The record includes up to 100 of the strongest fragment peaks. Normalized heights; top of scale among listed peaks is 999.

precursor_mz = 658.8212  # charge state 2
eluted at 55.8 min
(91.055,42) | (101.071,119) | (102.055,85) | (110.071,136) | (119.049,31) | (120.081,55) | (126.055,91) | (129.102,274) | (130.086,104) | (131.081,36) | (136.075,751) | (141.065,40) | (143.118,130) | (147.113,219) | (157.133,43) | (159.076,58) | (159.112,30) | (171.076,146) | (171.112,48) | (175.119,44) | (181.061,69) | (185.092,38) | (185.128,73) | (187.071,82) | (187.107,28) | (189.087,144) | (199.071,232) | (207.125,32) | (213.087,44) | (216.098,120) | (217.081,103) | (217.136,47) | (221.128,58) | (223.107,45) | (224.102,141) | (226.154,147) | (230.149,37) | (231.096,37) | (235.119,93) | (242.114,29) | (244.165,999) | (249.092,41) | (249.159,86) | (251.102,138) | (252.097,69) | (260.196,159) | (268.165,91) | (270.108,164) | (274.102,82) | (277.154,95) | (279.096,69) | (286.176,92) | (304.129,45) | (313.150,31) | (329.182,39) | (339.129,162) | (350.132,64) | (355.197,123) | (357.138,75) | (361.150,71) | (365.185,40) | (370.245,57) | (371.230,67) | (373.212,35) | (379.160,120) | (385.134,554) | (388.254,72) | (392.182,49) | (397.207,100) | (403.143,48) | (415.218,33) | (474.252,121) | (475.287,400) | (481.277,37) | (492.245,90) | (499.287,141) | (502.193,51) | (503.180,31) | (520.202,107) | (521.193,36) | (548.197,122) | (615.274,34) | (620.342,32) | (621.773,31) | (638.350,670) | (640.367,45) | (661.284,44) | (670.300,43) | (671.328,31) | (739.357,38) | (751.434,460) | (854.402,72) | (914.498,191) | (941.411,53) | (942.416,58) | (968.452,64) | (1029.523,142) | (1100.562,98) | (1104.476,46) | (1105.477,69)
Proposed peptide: ESADYLYSQIK
Assignment confidence: secure
Theoretical neutral mass: 1315.6296 Da | Explained intensity: 58% | Organism: Segatella baroniae | Measured neutral mass: 1315.628 Da
Fragment matches: y1 = 147.113 | y2 = 260.196 | y3 = 388.254 | y4 = 475.287 | y5 = 638.350 | y6 = 751.434 | y7 = 914.498 | y8 = 1029.523 | y9 = 1100.562 | b2 = 217.081 | b4 = 403.143 | y1-H2O = 129.102 | y1-NH3 = 130.086 | y3-H2O = 370.245 | y3-NH3 = 371.230 | y5-H2O = 620.342 | b2-H2O = 199.071 | b3-H2O = 270.108 | b4-H2O = 385.134 | b5-H2O = 548.197 | b6-H2O = 661.284 | a1 = 102.055 | a2 = 189.087 | internal SA-CO = 131.081 | internal SA-H2O = 141.065 | internal SA = 159.076 | internal AD = 187.071 | internal SQ = 216.098 | internal YS-CO = 223.107 | internal YL-CO = 249.159 | internal YS = 251.102 | internal SAD = 274.102 | internal YL = 277.154 | internal DY = 279.096 | internal SQI = 329.182 | internal ADY = 350.132 | internal YSQ-H2O = 361.150 | internal YSQ = 379.160 | internal DYL = 392.182 | internal LYSQ = 492.245 | immonium Q = 101.071 | immonium Y = 136.075

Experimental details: The sample was prepared from Segatella baroniae B14. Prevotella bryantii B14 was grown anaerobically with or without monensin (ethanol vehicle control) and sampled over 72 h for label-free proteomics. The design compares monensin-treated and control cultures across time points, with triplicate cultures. The sample: strain: B14; material: cells; medium: M2-B. The digestion used trypsin. Setup: Q Exactive HF, HCD.